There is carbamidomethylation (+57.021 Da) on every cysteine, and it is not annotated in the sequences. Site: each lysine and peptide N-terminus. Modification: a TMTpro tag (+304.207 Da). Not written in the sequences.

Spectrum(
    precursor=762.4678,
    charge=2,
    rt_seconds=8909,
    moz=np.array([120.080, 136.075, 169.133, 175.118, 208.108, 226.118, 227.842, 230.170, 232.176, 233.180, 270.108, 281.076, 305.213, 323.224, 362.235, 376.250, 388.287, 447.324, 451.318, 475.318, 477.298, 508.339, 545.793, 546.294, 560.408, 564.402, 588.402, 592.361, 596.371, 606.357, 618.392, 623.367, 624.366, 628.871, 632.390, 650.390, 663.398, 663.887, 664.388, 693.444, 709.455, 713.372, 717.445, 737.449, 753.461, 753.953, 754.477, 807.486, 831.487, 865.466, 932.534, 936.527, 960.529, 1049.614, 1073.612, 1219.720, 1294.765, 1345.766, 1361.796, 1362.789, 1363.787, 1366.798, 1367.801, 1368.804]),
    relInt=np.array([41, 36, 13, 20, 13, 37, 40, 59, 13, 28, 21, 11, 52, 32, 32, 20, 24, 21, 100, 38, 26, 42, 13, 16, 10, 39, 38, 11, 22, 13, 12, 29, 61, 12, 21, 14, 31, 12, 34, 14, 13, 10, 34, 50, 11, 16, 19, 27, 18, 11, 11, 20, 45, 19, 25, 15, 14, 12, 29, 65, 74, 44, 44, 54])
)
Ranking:
1) GLLENELK: 0.99
Modified residues: only the fixed ones
Elemental formula: C56[13C]14H120N12[15N]4O20
Theoretical neutral mass: 1522.9216 Da
Share of listed intensity explained: 32%
Backbone bonds with an ion: 7 of 7
From protein: LIM and cysteine-rich domains protein 1 (LMCD1, Q9NZU5)
Precursor neutral mass: 1522.921 Da
Peaks accounted for: y1 = 451.318; y2 = 564.402; y3 = 693.444; y4 = 807.486; y5 = 936.527; y6 = 1049.614; b1 = 362.235; b2 = 475.318; b3 = 588.402; b4 = 717.445; b5 = 831.487; b6 = 960.529; b7 = 1073.612; a2 = 447.324; a3 = 560.408; a6 = 932.534; prec-H2O++ = 753.461; prec-NH3++ = 753.953; tag ion = 305.213

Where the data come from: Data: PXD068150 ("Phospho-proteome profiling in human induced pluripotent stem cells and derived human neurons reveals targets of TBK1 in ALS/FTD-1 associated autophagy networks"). The origin of the sample is Homo sapiens. Digest: trypsin. The data were collected using HCD fragmentation.